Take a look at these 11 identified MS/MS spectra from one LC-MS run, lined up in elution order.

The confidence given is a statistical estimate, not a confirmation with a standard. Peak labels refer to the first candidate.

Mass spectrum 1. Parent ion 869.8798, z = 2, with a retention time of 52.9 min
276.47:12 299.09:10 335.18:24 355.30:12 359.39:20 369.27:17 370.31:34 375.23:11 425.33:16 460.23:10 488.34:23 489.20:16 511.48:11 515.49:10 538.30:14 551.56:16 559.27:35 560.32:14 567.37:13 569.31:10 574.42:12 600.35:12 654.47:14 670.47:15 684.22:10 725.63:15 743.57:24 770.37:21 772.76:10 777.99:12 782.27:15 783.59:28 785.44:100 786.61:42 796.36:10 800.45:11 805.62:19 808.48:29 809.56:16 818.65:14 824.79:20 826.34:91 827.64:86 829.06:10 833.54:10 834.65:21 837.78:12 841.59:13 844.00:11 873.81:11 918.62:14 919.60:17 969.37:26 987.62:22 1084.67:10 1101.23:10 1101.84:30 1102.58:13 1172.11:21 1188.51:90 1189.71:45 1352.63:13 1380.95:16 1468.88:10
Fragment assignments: 359.39 (y3), 488.34 (y4), 559.27 (y5), 785.44 (y7), 987.62 (y9), 1188.51 (y11), 834.65 (y16++), 670.47 (y6-H2O), 370.31 (b5-H2O), 551.56 (y10++ or b6), 560.32 (y5 13C), 786.61 (y7 13C)
ID: AAASSYSNDSPEAESPR
Conf.: 99%

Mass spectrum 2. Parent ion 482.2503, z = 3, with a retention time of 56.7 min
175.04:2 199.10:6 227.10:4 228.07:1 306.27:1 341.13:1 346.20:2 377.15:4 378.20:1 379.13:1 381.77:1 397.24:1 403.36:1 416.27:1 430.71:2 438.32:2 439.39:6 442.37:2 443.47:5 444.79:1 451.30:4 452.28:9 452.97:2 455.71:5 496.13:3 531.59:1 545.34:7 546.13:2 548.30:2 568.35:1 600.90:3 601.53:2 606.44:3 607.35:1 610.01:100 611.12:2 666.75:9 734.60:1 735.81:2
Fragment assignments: 545.34 (y9++), 610.01 (y10++), 666.75 (y11++), 227.10 (b2), 600.90 (y10-H2O++), 377.15 (b7-H2O++), 199.10 (a2)
ID: IIEVDNSVREDR
Conf.: 98%

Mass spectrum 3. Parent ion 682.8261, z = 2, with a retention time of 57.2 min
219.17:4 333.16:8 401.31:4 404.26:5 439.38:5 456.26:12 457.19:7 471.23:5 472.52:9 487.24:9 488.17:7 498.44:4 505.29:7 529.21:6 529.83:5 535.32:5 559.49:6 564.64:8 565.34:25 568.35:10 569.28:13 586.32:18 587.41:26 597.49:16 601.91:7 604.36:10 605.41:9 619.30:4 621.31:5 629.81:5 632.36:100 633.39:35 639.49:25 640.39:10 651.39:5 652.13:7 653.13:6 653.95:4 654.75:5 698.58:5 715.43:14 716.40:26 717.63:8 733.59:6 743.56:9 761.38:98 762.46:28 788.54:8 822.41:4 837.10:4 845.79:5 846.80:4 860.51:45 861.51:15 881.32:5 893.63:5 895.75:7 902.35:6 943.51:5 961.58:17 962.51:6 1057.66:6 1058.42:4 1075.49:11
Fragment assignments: 333.16 (y3), 535.32 (y5), 632.36 (y6), 761.38 (y7), 860.51 (y8), 961.58 (y9), 1075.49 (y10), 219.17 (b2), 404.26 (b4), 505.29 (b5), 604.36 (b6), 733.59 (b7), 943.51 (y9-H2O), 1057.66 (y10-H2O), 487.24 (b5-H2O), 586.32 (b6-H2O), 587.41 (b6-NH3), 715.43 (b7-H2O), 716.40 (b7-NH3), 633.39 (y6 13C), 762.46 (y7 13C), 861.51 (y8 13C), 962.51 (y9 13C)
ID: FAANTVEPSDGTR
Conf.: 99%

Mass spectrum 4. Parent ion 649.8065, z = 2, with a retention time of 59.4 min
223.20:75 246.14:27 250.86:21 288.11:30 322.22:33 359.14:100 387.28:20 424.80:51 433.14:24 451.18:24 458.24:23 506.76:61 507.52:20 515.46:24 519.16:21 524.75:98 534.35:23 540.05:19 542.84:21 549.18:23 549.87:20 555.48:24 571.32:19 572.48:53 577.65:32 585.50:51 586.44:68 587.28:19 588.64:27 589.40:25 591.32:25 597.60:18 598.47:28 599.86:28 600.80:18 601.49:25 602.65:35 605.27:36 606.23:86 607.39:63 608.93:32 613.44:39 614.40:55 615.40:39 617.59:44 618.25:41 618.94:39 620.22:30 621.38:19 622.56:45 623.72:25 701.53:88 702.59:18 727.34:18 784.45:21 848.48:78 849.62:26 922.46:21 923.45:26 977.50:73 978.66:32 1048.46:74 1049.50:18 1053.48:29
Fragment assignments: 246.14 (y2), 359.14 (y3), 458.24 (y4), 572.48 (y5), 701.53 (y6), 848.48 (y7), 424.80 (y7++), 977.50 (y8), 1048.46 (y9), 524.75 (y9++), 322.22 (b3), 451.18 (b4), 727.34 (b6), 1053.48 (b9), 433.14 (b4-H2O), 922.46 (b8-H2O), 923.45 (b8-NH3), 223.20 (a2), 702.59 (y6 13C), 849.62 (y7 13C), 978.66 (y8 13C), 1049.50 (y9 13C)
ID: SYAEM[+15.9949]ENVIAR
Conf.: 99%

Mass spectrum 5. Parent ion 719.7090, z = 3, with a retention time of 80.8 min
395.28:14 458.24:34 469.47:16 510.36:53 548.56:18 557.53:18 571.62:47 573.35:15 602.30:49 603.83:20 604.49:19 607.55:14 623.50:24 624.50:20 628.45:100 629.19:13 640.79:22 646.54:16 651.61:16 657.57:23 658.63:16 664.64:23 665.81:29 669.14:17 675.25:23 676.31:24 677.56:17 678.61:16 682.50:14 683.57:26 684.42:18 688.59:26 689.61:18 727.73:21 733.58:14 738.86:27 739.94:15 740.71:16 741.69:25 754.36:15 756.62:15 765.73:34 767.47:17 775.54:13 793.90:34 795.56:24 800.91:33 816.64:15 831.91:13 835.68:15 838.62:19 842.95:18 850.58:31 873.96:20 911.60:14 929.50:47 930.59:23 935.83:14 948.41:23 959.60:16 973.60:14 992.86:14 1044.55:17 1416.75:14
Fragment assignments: 571.62 (y5), 628.45 (y6), 741.69 (y7), 800.91 (y16++), 850.58 (y17++), 458.24 (b5), 557.53 (b6), 651.61 (b14++), 1416.75 (b15), 765.73 (b16++), 793.90 (b17++), 838.62 (y8-H2O), 756.62 (b16-H2O++)
ID: ASSLVVNTGTANDADLGPVISR
Conf.: 90%

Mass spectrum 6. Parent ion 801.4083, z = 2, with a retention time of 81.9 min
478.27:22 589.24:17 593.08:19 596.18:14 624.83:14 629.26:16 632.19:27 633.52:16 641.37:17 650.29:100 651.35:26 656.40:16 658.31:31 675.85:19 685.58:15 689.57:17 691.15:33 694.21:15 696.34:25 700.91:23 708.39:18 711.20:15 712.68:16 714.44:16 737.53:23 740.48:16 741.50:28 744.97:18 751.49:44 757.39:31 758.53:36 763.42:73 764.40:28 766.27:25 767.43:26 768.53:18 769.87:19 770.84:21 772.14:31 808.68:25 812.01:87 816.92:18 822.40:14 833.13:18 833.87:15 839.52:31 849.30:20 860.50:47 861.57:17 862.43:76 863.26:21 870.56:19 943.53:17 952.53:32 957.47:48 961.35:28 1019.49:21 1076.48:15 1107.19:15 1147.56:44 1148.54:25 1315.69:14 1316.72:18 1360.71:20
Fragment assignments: 478.27 (y4), 650.29 (y6), 763.42 (y7), 862.43 (y8), 961.35 (y9), 1076.48 (y10), 1147.56 (y11), 1360.71 (y13), 744.97 (y14++), 641.37 (b6), 740.48 (b7), 839.52 (b8), 952.53 (b9), 943.53 (y9-H2O), 822.40 (b8-NH3), 651.35 (y6 13C), 764.40 (y7 13C), 863.26 (y8 13C), 1148.54 (y11 13C)
ID: IQNVADVVLGDSSER
Conf.: 99%

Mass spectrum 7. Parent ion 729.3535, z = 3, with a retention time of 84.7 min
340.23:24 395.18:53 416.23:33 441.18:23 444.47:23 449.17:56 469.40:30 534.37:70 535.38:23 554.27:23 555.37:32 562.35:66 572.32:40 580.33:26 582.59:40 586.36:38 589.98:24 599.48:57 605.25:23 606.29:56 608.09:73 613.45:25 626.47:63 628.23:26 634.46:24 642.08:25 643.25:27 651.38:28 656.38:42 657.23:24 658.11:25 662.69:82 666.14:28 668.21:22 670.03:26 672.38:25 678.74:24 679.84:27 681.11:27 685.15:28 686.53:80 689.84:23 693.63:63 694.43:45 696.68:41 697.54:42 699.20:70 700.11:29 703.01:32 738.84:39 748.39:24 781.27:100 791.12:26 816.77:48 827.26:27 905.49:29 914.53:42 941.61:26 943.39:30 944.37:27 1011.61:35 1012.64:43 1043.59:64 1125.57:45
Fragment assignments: 534.37 (y4), 605.25 (y5), 662.69 (y6), 905.49 (y9), 668.21 (y12++), 781.27 (y14++), 816.77 (y15++), 555.37 (b6), 626.47 (b7), 670.03 (b13++), 827.26 (b17++), 535.38 (y4 13C)
ID: LIGGDVAPEDWQGGEGAPVYR
Conf.: 90%

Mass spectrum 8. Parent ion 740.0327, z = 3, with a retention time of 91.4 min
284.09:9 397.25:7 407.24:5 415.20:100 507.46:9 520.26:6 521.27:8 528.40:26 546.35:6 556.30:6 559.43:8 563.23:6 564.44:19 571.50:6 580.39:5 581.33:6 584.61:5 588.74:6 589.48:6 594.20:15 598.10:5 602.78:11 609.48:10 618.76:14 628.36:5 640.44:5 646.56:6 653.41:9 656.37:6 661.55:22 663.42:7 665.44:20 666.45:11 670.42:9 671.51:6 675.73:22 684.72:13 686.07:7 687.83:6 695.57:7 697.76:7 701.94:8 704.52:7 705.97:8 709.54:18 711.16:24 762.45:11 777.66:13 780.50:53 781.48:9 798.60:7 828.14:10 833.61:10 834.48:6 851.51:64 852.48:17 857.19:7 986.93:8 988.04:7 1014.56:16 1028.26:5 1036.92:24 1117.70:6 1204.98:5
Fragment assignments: 507.46 (y4), 665.44 (y6), 780.50 (y7), 851.51 (y8), 1014.56 (y9), 798.60 (b7), 1117.70 (b10), 559.43 (b10++), 602.78 (b11++), 684.72 (b12++), 777.66 (b14++), 986.93 (b18++), 1036.92 (b19++), 762.45 (y7-H2O), 628.36 (y12-H2O++), 564.44 (y5 or b5), 711.16 (y13++ or b13-H2O++), 828.14 (y15++ or b15++), 666.45 (y6 13C), 781.48 (y7 13C), 852.48 (y8 13C)
ID: LIHSIFSFGDSYADTGNFVK
Conf.: 99%

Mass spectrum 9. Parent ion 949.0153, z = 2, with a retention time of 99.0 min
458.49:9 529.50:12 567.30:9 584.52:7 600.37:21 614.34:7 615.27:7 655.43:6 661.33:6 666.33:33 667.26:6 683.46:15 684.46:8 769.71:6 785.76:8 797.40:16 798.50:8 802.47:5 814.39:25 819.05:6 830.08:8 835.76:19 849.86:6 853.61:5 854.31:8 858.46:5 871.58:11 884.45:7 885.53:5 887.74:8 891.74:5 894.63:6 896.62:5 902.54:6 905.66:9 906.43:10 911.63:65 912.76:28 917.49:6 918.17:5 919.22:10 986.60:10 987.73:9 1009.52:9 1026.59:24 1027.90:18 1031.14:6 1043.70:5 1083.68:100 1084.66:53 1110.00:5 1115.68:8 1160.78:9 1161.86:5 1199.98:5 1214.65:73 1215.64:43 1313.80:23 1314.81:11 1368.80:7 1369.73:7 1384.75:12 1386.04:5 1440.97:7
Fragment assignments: 458.49 (y4), 529.50 (y5), 600.37 (y6), 911.63 (y9), 1026.59 (y10), 1083.68 (y11), 1214.65 (y12), 1313.80 (y13), 1384.75 (y14), 835.76 (y17++), 584.52 (b6), 683.46 (b7), 814.39 (b8), 871.58 (b9), 986.60 (b10), 1368.80 (b14), 894.63 (y9-NH3), 567.30 (b6-NH3), 666.33 (b7-NH3), 797.40 (b8-NH3), 853.61 (b9-H2O), 655.43 (a7), 667.26 (b7-NH3 13C), 684.46 (b7 13C), 798.50 (b8-NH3 13C), 912.76 (y9 13C), 1084.66 (y11 13C), 1215.64 (y12 13C), 1314.81 (y13 13C), 1369.73 (b14 13C)
ID: NIVGEAVMGDPTLAAGLLR
Conf.: 99%

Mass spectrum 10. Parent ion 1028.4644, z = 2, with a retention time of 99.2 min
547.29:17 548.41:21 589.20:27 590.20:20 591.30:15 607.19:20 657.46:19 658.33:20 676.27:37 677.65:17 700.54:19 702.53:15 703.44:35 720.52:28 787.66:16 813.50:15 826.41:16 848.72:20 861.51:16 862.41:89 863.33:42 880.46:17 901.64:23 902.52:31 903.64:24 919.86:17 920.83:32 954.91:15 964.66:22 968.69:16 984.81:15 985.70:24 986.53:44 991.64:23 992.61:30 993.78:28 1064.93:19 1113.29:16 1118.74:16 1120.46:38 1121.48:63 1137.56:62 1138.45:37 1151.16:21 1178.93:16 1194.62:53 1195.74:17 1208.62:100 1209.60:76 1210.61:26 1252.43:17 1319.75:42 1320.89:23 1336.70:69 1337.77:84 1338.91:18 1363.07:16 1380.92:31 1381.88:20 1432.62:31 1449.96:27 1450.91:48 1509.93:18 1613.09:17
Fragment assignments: 547.29 (y4), 676.27 (y5), 862.41 (y6), 1137.56 (y8), 1208.62 (y9), 1336.70 (y10), 1449.96 (y11), 607.19 (b5), 720.52 (b6), 848.72 (b7), 1194.62 (b10), 1380.92 (b11), 1509.93 (b12), 658.33 (y5-H2O), 702.53 (b6-H2O), 703.44 (b6-NH3), 901.64 (b8-H2O), 863.33 (y6 13C), 1138.45 (y8 13C), 1195.74 (b10 13C), 1209.60 (y9 13C), 1381.88 (b11 13C)
ID: NTIDYLQAQFWENNHY
Conf.: 99%

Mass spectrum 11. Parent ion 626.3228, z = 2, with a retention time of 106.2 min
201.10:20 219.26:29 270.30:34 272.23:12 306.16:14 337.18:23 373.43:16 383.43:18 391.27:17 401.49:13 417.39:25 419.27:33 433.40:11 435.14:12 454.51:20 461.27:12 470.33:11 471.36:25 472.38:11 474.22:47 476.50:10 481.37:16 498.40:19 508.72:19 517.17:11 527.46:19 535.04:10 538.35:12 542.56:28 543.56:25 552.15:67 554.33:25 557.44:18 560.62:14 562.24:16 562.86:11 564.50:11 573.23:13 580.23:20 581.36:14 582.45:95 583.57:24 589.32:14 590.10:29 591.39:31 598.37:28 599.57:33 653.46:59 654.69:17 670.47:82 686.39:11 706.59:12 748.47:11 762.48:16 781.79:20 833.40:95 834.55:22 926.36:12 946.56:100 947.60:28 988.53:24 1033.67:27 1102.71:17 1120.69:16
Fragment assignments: 219.26 (y2), 306.16 (y3), 419.27 (y4), 582.45 (y5), 653.46 (y6), 471.36 (b4), 599.57 (b5), 670.47 (b6), 833.40 (b7), 946.56 (b8), 1033.67 (b9), 1120.69 (b10), 1102.71 (b10-H2O), 583.57 (y5 13C), 834.55 (b7 13C), 947.60 (b8 13C)
ID: VQGWQAYLSSL
Conf.: 99%

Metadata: The study covers Triticum aestivum and [Pennisetum] glaucum subsp. monodii. Sample details: extract: total protein, SDS-PAGE pre-fractionated, in-gel tryptic digest. Proteins were digested with trypsin. These are CID spectra acquired on LTQ Orbitrap Elite. MS2 resolution: low (0.5 m/z tolerance).